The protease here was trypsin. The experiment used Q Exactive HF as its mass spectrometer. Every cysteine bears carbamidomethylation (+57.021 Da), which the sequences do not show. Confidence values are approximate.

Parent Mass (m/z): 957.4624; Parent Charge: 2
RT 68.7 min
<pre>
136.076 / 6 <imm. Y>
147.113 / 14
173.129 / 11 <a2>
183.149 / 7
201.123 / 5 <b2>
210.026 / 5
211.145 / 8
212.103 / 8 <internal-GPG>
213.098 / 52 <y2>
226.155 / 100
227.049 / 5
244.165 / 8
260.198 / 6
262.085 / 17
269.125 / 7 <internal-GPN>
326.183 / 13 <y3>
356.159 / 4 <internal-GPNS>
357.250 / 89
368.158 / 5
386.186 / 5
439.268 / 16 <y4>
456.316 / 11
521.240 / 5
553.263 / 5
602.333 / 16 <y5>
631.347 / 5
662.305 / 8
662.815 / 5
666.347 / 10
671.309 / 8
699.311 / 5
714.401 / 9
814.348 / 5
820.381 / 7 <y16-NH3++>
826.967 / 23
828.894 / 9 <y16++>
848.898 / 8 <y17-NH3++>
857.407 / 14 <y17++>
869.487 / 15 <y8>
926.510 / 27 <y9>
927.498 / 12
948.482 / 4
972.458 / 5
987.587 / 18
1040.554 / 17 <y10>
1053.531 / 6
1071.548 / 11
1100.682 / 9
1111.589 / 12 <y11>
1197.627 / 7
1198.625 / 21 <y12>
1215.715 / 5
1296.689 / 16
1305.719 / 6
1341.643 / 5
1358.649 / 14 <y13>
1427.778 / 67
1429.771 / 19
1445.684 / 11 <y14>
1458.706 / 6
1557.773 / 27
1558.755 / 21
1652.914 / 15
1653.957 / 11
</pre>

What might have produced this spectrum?
SLGPNSCSANGPGLYLIHG (99%)

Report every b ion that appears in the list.
b2.

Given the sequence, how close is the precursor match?
The expected m/z is 957.4623, making the error +0.1 ppm.